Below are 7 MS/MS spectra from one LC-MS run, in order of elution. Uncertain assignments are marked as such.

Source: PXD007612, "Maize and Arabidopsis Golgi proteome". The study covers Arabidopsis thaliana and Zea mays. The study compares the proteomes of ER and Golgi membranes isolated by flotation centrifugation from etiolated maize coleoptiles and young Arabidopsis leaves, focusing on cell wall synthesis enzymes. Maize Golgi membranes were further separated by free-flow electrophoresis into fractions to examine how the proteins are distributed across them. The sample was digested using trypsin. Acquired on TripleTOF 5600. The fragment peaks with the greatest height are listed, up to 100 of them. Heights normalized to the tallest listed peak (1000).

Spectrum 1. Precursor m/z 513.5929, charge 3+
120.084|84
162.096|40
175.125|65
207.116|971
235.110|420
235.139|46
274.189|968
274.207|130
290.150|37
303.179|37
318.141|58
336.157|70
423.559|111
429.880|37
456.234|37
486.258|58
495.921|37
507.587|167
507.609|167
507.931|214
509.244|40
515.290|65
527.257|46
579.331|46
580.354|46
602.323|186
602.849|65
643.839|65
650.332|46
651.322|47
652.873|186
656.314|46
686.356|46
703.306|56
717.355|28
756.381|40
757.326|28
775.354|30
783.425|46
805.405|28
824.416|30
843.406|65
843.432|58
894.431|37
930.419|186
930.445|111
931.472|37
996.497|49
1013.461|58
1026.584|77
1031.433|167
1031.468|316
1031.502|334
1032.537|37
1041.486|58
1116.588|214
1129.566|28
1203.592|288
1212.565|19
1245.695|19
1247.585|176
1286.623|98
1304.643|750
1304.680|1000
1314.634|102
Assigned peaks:
ion	m/z
Imm-F	120.084
y1	175.125
a2	207.116
b2	235.110
y2	274.189
b3-H2O	318.141
b3	336.157
y8-NH3^2+	456.234
y4	486.258
precursor-H2O^3+	507.587
precursor-NH3^3+	507.931
y9^2+	515.290
b10^2+	527.257
y11^2+	602.323
y12-H2O^2+	643.839
y13-H2O^2+	717.355
y7-NH3	783.425
y10	1116.588
y11	1203.592
b12-H2O	1247.585
y12-H2O	1286.623
y12	1304.643
Rank 1: SFTSSTQASRPDVR
Match confidence: 0.80

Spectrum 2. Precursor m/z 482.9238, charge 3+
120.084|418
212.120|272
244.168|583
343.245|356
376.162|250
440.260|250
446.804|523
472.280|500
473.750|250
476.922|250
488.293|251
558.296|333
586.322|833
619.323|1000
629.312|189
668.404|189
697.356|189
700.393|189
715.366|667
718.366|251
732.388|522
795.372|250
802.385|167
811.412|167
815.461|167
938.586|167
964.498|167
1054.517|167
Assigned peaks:
ion	m/z
y2	244.168
b3	343.245
internal IM(ox)D	376.162
b4-NH3	440.260
y4	472.280
precursor-H2O^3+	476.922
b5	586.322
y5	619.323
y6-CH4SO	668.404
b6-H2O	697.356
b6	715.366
y6	732.388
b7-NH3	811.412
Rank 1: KLTNEEIM(ox)DIPK
Match confidence: 0.95
Bond coverage: 6 of 11 | Protein: Mitochondrial NADH ubiquinone oxidoreductase 29 kDa subunit (LOC100283857, B6TMG9)

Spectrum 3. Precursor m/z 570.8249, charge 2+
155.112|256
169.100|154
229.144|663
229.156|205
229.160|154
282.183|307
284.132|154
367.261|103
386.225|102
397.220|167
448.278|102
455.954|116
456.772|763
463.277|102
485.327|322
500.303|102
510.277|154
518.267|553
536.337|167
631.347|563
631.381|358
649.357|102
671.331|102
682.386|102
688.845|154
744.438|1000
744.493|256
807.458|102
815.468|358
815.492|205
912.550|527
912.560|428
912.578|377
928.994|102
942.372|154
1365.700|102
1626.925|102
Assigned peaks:
ion	m/z
internal PA	169.100
internal PAL	282.183
y4-H2O	386.225
b4	397.220
y9^2+	456.772
b5	510.277
y5	518.267
y6	631.347
y7	744.438
y8	815.468
y9	912.550
Rank 1: IDPALLNTGAR
Match confidence: 0.95
Bond coverage: 5 of 10

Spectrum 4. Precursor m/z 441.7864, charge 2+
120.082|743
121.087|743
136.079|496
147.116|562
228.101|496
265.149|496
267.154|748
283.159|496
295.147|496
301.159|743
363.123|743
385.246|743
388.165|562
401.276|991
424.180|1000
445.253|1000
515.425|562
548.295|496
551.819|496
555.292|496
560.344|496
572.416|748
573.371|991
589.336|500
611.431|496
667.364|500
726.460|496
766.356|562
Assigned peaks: no ion series assigned
Rank 1: unassigned

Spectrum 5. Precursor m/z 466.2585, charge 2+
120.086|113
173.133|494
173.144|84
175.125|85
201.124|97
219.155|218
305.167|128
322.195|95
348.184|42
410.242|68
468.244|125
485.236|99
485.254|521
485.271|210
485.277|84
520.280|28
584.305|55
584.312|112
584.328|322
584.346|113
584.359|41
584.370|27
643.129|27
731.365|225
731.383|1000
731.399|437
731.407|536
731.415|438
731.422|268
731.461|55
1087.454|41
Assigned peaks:
ion	m/z
a2	173.133
y1	175.125
b2	201.124
y2-NH3	305.167
y2	322.195
b3	348.184
y3	485.254
y4	584.312
y5	731.383
Rank 1: SIFVYFR
Match confidence: 0.90
Bond coverage: 5 of 6

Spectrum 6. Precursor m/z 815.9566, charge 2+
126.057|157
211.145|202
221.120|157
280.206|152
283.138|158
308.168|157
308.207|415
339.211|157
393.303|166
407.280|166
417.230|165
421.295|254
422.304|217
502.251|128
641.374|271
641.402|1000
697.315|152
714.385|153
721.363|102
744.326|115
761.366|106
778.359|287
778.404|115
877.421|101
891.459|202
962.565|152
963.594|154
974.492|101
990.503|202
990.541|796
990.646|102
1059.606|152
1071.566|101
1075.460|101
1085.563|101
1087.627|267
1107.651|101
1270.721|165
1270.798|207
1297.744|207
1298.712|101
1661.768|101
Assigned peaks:
ion	m/z
y2	221.120
y6	641.374
b7	714.385
b8	877.421
b9	990.541
a10	1059.606
b10	1087.627
b12	1297.744
Rank 1: VLGNKSDYLPPILTT
Match confidence: 0.90
Bond coverage: 6 of 14

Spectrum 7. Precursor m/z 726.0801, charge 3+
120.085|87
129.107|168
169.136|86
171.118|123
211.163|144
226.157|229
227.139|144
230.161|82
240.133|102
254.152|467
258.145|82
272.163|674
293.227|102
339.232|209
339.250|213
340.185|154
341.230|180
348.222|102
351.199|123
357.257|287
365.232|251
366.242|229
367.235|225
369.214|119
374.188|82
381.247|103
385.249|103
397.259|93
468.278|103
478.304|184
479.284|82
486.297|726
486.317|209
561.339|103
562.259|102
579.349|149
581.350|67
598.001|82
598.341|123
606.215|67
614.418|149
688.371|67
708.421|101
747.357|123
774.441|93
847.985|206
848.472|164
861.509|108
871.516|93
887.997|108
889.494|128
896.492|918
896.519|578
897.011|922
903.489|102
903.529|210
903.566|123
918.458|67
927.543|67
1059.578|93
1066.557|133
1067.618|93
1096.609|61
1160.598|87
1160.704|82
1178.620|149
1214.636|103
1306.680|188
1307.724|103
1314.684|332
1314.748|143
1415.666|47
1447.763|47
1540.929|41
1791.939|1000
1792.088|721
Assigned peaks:
ion	m/z
b2	171.118
b3-H2O	254.152
y2-H2O	258.145
b3	272.163
internal PLE	340.185
a4	357.257
b4-H2O	367.235
internal GTLP	369.214
internal PGLI	381.247
b4	385.249
y4-H2O	468.278
internal PPGLI	478.304
y4	486.297
b6-H2O	561.339
b6	579.349
y10-H2O^2+	598.341
y15^2+	847.985
y15^2+ isotope	848.472
y16-NH3^2+	887.997
y16^2+	896.492
y8	903.529
y9	1066.557
y11	1314.684
y13	1540.929
y16	1791.939
Rank 1: LGTLPPGLITFYSTTKPLEK
Match confidence: 0.90
Bond coverage: 10 of 19